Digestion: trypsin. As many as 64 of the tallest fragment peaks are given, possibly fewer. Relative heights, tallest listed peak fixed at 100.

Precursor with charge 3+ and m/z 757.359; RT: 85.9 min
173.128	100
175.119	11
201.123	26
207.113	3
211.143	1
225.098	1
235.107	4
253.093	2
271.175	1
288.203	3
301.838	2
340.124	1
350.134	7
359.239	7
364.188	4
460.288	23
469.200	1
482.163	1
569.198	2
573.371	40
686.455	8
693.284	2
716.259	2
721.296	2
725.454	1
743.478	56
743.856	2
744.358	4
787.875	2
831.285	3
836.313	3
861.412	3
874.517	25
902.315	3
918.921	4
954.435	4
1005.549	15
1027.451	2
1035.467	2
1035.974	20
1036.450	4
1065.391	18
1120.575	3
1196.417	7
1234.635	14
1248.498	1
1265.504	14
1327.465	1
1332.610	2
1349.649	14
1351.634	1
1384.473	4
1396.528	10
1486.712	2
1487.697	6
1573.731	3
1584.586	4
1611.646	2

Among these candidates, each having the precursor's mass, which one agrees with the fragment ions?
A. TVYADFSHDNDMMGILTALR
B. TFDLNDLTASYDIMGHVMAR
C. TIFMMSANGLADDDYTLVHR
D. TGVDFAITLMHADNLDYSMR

Answer: A
b and y ion matches: 22 for A, 1 for B, 1 for C and 3 for D.

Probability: 99%
Interpreted peaks: a2 173.128 | y1 175.119 | b2 201.123 | int. YA-CO 207.113 | int. SH 225.098 | int. YA 235.107 | int. HD 253.093 | y2-NH3 271.175 | y2 288.203 | int. SHD 340.124 | int. YAD 350.134 | y3 359.239 | b3 364.188 | y4 460.288 | int. HDND 482.163 | y5 573.371 | y6 686.455 | y7-H2O 725.454 | y7 743.478 | y13(2+) 743.856 | y8 874.517 | y9 1005.549 | y18(2+) 1035.467 | b9 1036.450 | y10 1120.575 | y11 1234.635 | b11-NH3 1248.498 | b11 1265.504 | y12-NH3 1332.610 | y12 1349.649 | b12 1396.528 | y13 1486.712 | y14 1573.731 | b14 1584.586